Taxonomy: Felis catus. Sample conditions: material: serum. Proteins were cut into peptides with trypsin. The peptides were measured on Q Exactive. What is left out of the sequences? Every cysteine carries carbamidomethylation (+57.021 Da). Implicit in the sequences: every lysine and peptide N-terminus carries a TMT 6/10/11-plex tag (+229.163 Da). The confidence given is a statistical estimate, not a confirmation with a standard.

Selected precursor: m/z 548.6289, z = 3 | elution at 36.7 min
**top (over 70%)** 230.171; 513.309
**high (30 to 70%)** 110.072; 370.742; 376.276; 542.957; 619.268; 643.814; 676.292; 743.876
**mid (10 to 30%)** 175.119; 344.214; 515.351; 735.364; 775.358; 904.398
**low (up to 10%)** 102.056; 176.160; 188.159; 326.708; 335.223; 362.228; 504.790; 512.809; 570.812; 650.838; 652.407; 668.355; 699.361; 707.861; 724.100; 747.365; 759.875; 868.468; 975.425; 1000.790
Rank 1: NCDGVEAHRK
Certainty: very high
Could also be: none close
Modified residues: only the fixed ones; Mass error: +2.0 ppm; Bonds covered: 8 of 9; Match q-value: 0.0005; Taxon: Felis catus; Measured neutral mass: 1642.865 Da; Order taken from the database: H8-R9
Interpreted peaks: tag ion at 230.171; y7 2+ at 513.309; precursor-NH3 3+ at 542.957; b3 at 619.268; imm. H at 110.072; y4 2+ at 370.742; y1 at 376.276; b4 at 676.292; b6 at 904.398; b1 at 344.214; b5 at 775.358; y2-NH3 at 515.351; y3-NH3 2+ at 326.708; y7-NH3 2+ at 504.790; y4-NH3 2+ at 362.228; b7 at 975.425; y9 2+ at 650.838; y3-NH3 at 652.407; a5 at 747.365; y8 2+ at 570.812; y3 2+ at 335.223; imm. E at 102.056